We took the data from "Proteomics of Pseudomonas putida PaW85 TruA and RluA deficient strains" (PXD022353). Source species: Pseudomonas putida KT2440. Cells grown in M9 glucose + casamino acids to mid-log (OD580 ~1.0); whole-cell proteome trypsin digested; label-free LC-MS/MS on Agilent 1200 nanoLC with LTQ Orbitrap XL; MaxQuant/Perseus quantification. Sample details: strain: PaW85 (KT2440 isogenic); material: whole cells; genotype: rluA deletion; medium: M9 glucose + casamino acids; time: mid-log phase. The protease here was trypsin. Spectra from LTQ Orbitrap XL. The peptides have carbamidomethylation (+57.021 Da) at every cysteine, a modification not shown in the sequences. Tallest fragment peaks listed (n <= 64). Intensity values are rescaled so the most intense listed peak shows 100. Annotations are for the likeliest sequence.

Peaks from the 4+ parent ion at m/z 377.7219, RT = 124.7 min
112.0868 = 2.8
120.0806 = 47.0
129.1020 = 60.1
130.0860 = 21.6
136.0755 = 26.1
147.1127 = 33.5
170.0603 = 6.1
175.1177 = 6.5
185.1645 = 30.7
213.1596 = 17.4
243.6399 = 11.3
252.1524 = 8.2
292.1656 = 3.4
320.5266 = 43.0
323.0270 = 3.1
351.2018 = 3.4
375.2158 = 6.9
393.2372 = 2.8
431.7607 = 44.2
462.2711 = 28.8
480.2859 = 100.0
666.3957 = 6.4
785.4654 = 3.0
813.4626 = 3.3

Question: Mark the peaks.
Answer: 147.1127 = y1 +K; 351.2018 = y3 +GF; 375.2158 = y6^2 +RLE; 431.7607 = y7^2 +I; 480.2859 = y8^2 +P; 320.5266 = y8^3; 462.2711 = b4; 129.1020 = y1-18; 130.0860 = y1-17; 666.3957 = internal PIRLEG; 112.0868 = immonium R-17; 120.0806 = immonium F; 136.0755 = immonium Y

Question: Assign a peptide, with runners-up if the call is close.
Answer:
  KLYGSPIRLEGFK	very high

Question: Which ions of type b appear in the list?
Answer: b4.

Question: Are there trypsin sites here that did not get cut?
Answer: 2 left uncut: after K1 and R8.